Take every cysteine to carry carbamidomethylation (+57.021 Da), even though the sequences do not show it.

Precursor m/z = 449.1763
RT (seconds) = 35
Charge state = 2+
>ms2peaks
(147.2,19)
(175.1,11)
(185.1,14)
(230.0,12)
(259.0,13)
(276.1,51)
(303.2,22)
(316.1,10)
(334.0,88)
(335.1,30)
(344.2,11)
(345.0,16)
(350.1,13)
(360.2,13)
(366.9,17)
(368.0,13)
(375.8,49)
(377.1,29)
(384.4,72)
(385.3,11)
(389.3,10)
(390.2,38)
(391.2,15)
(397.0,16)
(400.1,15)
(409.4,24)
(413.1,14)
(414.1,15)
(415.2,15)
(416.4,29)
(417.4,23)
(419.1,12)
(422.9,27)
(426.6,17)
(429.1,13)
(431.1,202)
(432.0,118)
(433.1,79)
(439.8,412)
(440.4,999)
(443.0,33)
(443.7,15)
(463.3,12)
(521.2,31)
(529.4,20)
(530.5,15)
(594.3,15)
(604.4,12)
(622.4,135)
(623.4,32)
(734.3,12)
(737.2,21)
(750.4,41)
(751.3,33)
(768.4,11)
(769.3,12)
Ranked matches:
#1 CDTMNEK | 98%
Modified residues: only the fixed ones; Formula: C33H56N10O15S2; Theoretical neutral mass: 896.3368 Da; Explained intensity: 41%; From protein: Uromodulin (UMOD, P07911); Location: 571-577
Assigned peaks: {"y3": 390.2, "precursor-H2O(2+)": 440.4, "y4": 521.2, "y5": 622.4, "y5 13C": 623.4, "y6": 737.2}

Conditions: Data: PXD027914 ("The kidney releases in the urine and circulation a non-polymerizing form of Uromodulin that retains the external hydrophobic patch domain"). Source organism: Homo sapiens. Recorded for this sample: method: Orbitrap Fusion Lumos, trypsin digest, CID. Cleaved with trypsin. Precursor fragmentation: CID. Fragment masses are of low resolution, good to about 0.5 m/z.